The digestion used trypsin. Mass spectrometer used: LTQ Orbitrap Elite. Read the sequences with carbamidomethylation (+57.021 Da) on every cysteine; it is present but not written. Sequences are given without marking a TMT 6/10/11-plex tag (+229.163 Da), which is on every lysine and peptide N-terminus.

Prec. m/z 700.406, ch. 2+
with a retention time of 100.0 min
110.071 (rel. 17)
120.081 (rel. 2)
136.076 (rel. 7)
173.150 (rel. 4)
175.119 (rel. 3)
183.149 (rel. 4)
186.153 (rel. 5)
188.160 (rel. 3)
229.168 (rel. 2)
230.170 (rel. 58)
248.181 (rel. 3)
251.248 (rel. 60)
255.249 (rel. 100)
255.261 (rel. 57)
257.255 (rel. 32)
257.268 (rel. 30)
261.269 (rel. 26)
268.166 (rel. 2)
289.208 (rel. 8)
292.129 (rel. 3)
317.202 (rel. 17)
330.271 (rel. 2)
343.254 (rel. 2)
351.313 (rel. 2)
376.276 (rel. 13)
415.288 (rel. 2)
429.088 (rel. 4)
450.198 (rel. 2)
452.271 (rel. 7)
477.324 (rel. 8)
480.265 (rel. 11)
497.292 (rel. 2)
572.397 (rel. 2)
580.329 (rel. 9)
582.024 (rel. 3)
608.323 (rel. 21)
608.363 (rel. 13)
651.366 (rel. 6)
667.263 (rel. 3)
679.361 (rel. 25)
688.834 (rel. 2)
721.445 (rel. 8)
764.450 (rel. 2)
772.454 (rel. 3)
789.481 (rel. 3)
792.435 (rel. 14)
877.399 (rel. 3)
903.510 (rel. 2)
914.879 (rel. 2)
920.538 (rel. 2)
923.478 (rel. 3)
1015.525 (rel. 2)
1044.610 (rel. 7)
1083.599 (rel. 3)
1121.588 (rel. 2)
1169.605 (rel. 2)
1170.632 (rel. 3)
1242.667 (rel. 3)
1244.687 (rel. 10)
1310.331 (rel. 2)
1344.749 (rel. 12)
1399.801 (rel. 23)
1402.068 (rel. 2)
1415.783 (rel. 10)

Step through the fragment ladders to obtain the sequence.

Precursor neutral mass is 1398.797 Da (m/z 700.406, charge state 2+).

y ions: C-terminus first, starting mass water plus a proton (19.018):
y1 376.276: +357.258 = K(+229.16)
y2 477.324: +101.048 = T
y3 608.363: +131.039 = M
y4 721.445: +113.082 = L/I
y6 920.538: +199.093 = a mass that would fit A + Q
y7 1083.599: +163.061 = Y
From: last y ion; to: whole peptide (MH+); difference: 316.21 = S with the terminal +229.16

b series read N-terminus first; origin at a proton (1.007):
b1 317.202: +316.195 = S with the terminal +229.16
b2 480.265: +163.063 = Y
b3 608.323: +128.058 = Q
b4 679.361: +71.038 = A
b5 792.435: +113.074 = L/I
b6 923.478: +131.043 = M
MH+ minus water minus the last b ion: 458.32 = a mass that would fit K(+229.16) + T

The spectrum is assigned to SYQALMTK, calculated mass 1398.795 Da. These steps cannot tell L from I.

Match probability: 0.99
Assigned peaks:
136.076 → imm(Y)
230.170 → tag ion
289.208 → a1
317.202 → b1
376.276 → y1
452.271 → a2
477.324 → y2
480.265 → b2
580.329 → a3
608.323 → b3
608.363 → y3
651.366 → a4
679.361 → b4
721.445 → y4
764.450 → a5
792.435 → b5
903.510 → y6-17
920.538 → y6
923.478 → b6
1083.599 → y7
1399.801 → precursor